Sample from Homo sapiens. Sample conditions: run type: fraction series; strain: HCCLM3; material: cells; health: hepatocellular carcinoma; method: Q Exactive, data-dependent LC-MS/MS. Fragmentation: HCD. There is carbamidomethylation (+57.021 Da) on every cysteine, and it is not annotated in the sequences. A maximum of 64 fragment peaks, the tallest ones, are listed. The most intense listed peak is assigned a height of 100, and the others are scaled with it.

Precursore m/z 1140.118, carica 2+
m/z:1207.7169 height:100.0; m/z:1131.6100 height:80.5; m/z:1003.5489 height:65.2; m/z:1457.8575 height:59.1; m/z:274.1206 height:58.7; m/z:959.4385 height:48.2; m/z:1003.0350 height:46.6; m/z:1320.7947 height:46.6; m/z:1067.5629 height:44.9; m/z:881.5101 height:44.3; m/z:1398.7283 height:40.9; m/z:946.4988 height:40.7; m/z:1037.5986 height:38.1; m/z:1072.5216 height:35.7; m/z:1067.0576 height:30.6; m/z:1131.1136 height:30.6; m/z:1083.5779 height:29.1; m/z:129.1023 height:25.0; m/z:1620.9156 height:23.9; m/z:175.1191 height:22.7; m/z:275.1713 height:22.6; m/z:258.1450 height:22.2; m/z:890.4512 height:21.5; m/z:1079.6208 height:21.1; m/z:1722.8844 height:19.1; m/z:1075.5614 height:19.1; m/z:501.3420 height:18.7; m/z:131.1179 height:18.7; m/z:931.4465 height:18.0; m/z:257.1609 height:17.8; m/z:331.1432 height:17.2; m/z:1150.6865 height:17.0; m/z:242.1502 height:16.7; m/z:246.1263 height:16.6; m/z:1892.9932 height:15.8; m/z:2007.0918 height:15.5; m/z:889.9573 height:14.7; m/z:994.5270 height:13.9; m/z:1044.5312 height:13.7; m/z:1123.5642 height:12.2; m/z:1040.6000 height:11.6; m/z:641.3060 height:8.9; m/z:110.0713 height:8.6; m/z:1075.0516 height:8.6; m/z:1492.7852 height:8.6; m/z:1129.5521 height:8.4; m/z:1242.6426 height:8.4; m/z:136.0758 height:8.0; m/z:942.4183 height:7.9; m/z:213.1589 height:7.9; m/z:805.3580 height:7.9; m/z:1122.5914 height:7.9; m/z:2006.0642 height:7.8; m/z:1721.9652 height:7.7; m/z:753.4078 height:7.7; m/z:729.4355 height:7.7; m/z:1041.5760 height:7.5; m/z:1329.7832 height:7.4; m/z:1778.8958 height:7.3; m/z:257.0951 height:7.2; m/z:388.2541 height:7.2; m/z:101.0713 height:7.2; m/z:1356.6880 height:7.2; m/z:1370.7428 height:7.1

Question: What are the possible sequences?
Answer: ICLGNTYHLGLRPGPELIQK 0.98

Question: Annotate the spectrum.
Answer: 275.1713 y2, 388.2541 y3, 501.3420 y4, 881.5101 y8, 1037.5986 y9, 1150.6865 y10, 1207.7169 y11, 1320.7947 y12, 1457.8575 y13, 729.4355 y13 2+, 1620.9156 y14, 1721.9652 y15, 1003.5489 y18 2+, 1083.5779 y19 2+, 274.1206 b2, 959.4385 b8, 1072.5216 b9, 1129.5521 b10, 1242.6426 b11, 1398.7283 b12, 1778.8958 b16, 889.9573 b16 2+, 946.4988 b17 2+, 1003.0350 b18 2+, 1067.0576 b19 2+, 129.1023 y1-H2O, 257.1609 y2-H2O, 258.1450 y2-NH3, 1075.0516 y19-NH3 2+, 641.3060 b6-H2O, 805.3580 b7-NH3, 942.4183 b8-NH3, 994.5270 b18-NH3 2+, 246.1263 a2, 931.4465 a8, 1044.5312 a9, 1131.1136 parent-H2O 2+, 1131.6100 parent-NH3 2+, 242.1502 int IQ, 331.1432 int CLG, 101.0713 Imm-Q, 110.0713 Imm-H, 136.0758 Imm-Y, 890.4512 b16 2+ iso1, 1067.5629 b19 2+ iso1, 1075.5614 y19-NH3 2+ iso1

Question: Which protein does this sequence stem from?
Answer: Queuine tRNA-ribosyltransferase catalytic subunit 1 (QTRT1, Q9BXR0), residues 69 to 88.

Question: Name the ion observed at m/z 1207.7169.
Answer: Ion y11 is the peak at m/z 1207.7169: the last 11 residues (GLRPGPELIQK), charge 1+.

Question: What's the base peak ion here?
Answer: The peak at m/z 1207.7169 comes from y11, that is, the last 11 residues (GLRPGPELIQK), charge 1+.